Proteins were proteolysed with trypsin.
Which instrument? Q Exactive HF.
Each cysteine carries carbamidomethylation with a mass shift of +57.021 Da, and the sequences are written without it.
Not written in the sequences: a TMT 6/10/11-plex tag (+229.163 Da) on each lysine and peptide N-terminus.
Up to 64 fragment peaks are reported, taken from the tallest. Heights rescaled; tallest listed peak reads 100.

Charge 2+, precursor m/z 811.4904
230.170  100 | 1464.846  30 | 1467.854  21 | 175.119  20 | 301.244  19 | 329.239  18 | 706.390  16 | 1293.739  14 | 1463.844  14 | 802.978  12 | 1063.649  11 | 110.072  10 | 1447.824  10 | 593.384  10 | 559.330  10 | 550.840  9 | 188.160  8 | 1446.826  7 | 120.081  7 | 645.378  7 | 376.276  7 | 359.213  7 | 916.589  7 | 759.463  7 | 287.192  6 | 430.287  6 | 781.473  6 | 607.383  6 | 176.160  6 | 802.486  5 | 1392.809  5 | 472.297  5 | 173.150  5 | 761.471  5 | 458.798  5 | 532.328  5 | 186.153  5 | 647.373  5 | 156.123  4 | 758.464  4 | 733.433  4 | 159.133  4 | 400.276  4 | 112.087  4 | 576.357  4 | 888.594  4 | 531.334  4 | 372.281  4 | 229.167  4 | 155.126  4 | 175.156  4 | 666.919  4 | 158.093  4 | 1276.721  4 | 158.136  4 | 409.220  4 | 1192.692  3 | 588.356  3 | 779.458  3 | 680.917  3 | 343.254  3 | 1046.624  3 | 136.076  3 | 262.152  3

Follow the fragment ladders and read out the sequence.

Since the precursor at m/z 811.4904 has charge 2+, its neutral mass is 1620.966 Da.

y series, read from the C-terminus, starting from water plus a proton (19.018):
y1 175.119: +156.101 = R
y2 262.152: +87.033 = S
y3 409.220: +147.068 = F
y 706.390: +297.170 = a gap of unknown composition
y 1063.649: +357.259 = K(+229.16)
y 1192.692: +129.043 = E
y 1293.739: +101.047 = T
MH+ minus the last y ion: 328.23 = V with the terminal +229.16

In the b series, reading runs from the N-terminus and begins at a proton (1.007):
b1 329.239: +328.232 = V with the terminal +229.16
b2 430.287: +101.048 = T
b3 559.330: +129.043 = E
b4 916.589: +357.259 = K(+229.16)

These steps get as far as VTEK<gap 297.170>FSR, leaving the gaps open.

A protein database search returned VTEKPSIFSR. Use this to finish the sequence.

Gap 297.170 -> PSI (297.169)
Its calculated mass is 1620.960 Da, and the precursor gives 1620.966.

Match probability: 0.99
Fragment ions:
  230.170 intact tag
  175.119 y1
  301.244 a1
  329.239 b1
  706.390 y6
  1293.739 y9
  802.978 p-NH3 2+
  1063.649 y7
  559.330 b3
  550.840 b6 2+
  120.081 imm. F
  916.589 b4
  430.287 b2
  607.383 b7 2+
  802.486 p-H2O 2+
  532.328 y7 2+
  647.373 y9 2+
  112.087 imm. R-NH3
  888.594 a4
  531.334 a3
  158.093 y1-NH3
  1276.721 y9-NH3
  409.220 y3
  1192.692 y8
  588.356 TEK internal
  680.917 b8 2+
  1046.624 y7-NH3
  262.152 y2